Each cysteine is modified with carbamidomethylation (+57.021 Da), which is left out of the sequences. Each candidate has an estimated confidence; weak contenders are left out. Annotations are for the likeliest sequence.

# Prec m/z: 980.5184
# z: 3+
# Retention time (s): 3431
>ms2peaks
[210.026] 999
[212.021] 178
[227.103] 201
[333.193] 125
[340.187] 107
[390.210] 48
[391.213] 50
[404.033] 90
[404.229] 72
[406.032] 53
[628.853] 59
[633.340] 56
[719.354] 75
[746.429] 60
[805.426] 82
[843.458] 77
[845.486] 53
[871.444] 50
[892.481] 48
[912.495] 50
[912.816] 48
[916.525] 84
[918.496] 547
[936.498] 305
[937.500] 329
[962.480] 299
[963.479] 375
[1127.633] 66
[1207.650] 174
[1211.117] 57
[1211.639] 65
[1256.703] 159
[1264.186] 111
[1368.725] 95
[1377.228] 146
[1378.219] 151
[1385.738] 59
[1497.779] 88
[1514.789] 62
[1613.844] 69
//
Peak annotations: y2 (333.193); y3 (404.229); y5 (633.340); y6 (746.429); y7 (845.486); y8 (916.525); y11 (1256.703); y11++ (628.853); y12 (1385.738); y13 (1514.789); y14 (1613.844); y16++ (892.481); y21++ (1127.633); y22++ (1207.650); y23++ (1264.186); y25++ (1377.228); y25+++ (918.496); y12-NH3 (1368.725); y13-NH3 (1497.779); int. PEL (340.187)
Potential peptides:
1. SVPELCGSVKVGIVEEPDKAVLTQAWK 0.99
Formula: C131H215N33O41S
Precursor error: -4.8 ppm
Cleavages seen: 15 of 26
Precursor neutral mass: 2938.533 Da

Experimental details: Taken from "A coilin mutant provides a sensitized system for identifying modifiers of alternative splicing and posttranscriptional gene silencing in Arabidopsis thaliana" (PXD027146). Species of origin: Arabidopsis thaliana. The protease used was trypsin. Fragmentation was carried out by HCD, with Q Exactive as the instrument.